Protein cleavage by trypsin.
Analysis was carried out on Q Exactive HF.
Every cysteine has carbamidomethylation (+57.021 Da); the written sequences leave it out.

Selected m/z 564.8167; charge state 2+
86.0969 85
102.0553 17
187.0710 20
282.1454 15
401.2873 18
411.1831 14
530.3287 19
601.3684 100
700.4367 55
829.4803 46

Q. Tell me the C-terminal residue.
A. That is arginine (R).

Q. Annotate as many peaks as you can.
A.
- immonium L/I, 86.0969
- a1+, 102.0553
- b2+, 187.0710
- b3-H2O+, 282.1454
- y3+, 401.2873
- b4-H2O+, 411.1831
- y4+, 530.3287
- y5+, 601.3684
- y6+, 700.4367
- y7+, 829.4803

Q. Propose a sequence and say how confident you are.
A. EGLEVAELLR, 99%